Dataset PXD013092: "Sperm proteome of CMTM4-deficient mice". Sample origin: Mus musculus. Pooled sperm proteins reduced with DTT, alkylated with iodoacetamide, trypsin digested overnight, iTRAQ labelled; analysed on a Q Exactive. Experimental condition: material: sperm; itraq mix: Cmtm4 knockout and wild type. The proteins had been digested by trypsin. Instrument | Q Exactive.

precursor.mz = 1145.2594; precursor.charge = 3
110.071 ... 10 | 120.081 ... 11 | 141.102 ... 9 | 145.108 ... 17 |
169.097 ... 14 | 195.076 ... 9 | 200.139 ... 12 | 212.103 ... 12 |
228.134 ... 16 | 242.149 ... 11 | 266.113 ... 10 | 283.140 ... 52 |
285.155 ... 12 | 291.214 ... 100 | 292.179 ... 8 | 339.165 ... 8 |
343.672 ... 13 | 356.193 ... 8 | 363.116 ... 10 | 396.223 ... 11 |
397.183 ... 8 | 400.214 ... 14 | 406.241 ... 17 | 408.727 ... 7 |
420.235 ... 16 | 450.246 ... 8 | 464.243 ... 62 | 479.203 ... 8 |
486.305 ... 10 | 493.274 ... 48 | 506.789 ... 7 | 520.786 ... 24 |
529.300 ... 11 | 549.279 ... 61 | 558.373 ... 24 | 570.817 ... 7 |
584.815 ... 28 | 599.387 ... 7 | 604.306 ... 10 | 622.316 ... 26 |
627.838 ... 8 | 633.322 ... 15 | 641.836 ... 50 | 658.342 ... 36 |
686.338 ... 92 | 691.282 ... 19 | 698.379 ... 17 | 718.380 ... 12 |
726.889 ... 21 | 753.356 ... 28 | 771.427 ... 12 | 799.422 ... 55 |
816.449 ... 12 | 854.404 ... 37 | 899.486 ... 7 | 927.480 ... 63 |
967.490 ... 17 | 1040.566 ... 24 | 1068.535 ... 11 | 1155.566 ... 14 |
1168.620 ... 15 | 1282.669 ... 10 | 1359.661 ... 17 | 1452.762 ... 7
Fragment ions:
* 291.214 = y1
* 686.338 = b4
* 927.480 = b6
* 464.243 = b6^2
* 549.279 = b3
* 799.422 = b5
* 283.140 = internal NPA
* 641.836 = b9^2
* 493.274 = y3
* 854.404 = y6
* 658.342 = a4
* 584.815 = b8^2
* 753.356 = y5
* 622.316 = y4
* 1040.566 = b7
* 520.786 = b7^2
* 726.889 = b11^2
* 145.108 = intact tag
* 406.241 = y2
* 967.490 = y7
* 1359.661 = y11
* 698.379 = b10^2
* 228.134 = internal NL
* 420.235 = b2
* 1168.620 = b8
* 633.322 = b9-NH3^2
* 1155.566 = y9
* 169.097 = internal PA
* 400.214 = b5^2
* 343.672 = b4^2
* 285.155 = internal NLG
* 200.139 = internal NL-CO
* 771.427 = a5
* 718.380 = b11-NH3^2
* 212.103 = internal NP
* 1068.535 = y8
* 396.223 = internal INPA
* 242.149 = internal LQ
* 120.081 = Imm-F
* 604.306 = y4-H2O
* 110.071 = Imm-H
* 1282.669 = b9
* 141.102 = internal PA-CO
* 397.183 = internal NPAN
* 292.179 = b1
* 356.193 = internal LQN
* 1452.762 = b11
* 899.486 = a6
Rank 1: (+144.10)-FQEHLQLQNLGINPANIGFSTLTMESDK(+144.10) [0.99]
PTMs: an iTRAQ 4-plex tag on the N-terminus and an iTRAQ 4-plex tag on K28
Calculated monoisotopic mass: 3432.7591 Da
Mass error: -0.8 ppm
Explained intensity: 88%
Bonds covered: 21 of 27
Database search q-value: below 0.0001
Observed mass: 3432.756 Da